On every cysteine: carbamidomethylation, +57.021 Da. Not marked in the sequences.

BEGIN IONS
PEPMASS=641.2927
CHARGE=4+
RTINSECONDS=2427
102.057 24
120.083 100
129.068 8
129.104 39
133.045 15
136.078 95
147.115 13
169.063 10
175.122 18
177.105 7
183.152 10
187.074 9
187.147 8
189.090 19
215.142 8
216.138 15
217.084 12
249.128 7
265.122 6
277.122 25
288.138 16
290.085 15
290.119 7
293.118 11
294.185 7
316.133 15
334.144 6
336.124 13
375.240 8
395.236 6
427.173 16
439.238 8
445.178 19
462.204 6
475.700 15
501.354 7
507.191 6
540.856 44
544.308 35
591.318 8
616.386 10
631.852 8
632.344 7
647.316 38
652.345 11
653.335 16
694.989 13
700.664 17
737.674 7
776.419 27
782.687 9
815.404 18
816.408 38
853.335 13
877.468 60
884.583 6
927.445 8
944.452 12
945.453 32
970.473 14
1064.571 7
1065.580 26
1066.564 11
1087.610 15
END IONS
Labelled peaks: 120.083 -> imm(F); 877.468 -> y7+; 647.316 -> y16+++; 544.308 -> y9++; 776.419 -> y6+; 102.057 -> a1+; 445.178 -> b4-H2O+; 175.122 -> y1+; 700.664 -> y17+++; 316.133 -> b3-H2O+; 133.045 -> imm(C(cam)); 1087.610 -> y9+; 970.473 -> y16++; 616.386 -> y5+; 169.063 -> b2-H2O+; 187.074 -> b2+; 439.238 -> y7++; 501.354 -> y4+; 334.144 -> b3+
Potential peptides: {"EGFECPECHNTNPLTCDVVKR": "secure, 99%"}
Molecular formula: C105H164N32O37S3 | Calculated monoisotopic mass: 2561.1097 Da | Mass error: +12.5 ppm | Intensity explained: 39% | Source protein: Anaerobic ribonucleoside-triphosphate reductase (nrdD, A0A291BWD3) | Taxon: Brochothrix thermosphacta | Observed mass: 2561.142 Da | Residues the ladder does not order: E1-G2, P6-N12, P13-L14, V18-K20
Likely interfering peptide: DGYEYEQTFK (2+), giving 147.115 -> y1+; 294.185 -> y2+; 336.124 -> b3+; 395.236 -> y3+; 815.404 -> y6+; 944.452 -> y7+

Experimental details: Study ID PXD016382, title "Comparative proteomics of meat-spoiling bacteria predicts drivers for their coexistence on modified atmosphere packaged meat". Recorded for this sample: material: bacterial cells; medium: meat simulation medium; time: exponential growth phase. enzyme=trypsin. The instrument was Q Exactive HF-X, and the fragmentation method was HCD.